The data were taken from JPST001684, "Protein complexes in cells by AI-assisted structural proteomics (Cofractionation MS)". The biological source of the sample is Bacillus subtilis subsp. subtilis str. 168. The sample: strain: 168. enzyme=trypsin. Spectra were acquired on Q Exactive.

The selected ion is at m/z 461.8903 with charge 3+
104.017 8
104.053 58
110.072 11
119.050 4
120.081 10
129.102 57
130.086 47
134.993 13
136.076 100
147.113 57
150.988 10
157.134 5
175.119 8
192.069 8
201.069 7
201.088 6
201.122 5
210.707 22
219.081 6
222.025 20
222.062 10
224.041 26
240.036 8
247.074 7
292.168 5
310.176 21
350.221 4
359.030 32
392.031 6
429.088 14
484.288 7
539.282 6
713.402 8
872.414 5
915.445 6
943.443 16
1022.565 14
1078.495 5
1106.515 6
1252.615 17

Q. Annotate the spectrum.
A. [(147.113, "y1"), (310.176, "y2"), (539.282, "y5"), (1022.565, "y9"), (1252.615, "y11"), (247.074, "b2"), (129.102, "y1-18"), (130.086, "y1-17"), (292.168, "y2-18"), (219.081, "a2"), (484.288, "internal-DLRV"), (104.053, "immonium M"), (136.076, "immonium Y")]

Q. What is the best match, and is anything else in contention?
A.
1) MDDLRVDASAYK (confidence 0.99)